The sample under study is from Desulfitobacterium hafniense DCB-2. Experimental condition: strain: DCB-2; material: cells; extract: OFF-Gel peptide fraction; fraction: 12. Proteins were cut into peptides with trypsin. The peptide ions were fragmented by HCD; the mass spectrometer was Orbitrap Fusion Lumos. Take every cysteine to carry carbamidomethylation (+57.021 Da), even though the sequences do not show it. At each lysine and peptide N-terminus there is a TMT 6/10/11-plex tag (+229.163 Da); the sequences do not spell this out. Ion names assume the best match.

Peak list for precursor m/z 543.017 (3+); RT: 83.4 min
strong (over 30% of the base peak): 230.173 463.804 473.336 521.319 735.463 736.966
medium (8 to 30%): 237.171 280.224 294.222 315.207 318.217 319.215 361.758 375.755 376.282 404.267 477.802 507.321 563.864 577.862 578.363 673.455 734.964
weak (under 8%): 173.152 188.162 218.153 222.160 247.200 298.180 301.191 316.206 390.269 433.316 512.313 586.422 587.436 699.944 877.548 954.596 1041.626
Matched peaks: 376.28 y1 +K, 473.34 y2 +P, 237.17 y2++, 586.42 y3 +L, 673.46 y4 +S, 877.55 y6 +GF, 587.44 b1 +K, 294.22 b1++, 375.76 b2++ +Y, 404.27 b3++ +G, 954.60 b4 +F, 477.80 b4++, 1041.63 b5 +S, 521.32 b5++, 577.86 b6++ +L, 512.31 b5-H2O++, 298.18 int(SLP), 230.17 tag ion, 578.36 b6++ isotope
Peptide candidates:
* KYGFSLPK (0.99)
PTMs: only the fixed ones
Calculated monoisotopic mass: 1626.0113 Da
Share of listed intensity explained: 57%
Bonds covered: 7 of 7
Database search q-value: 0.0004
From protein: Large ribosomal subunit protein uL4 (rplD, B8G1W7)
Protein's organism: Desulfitobacterium hafniense
Stretches of unproven order: none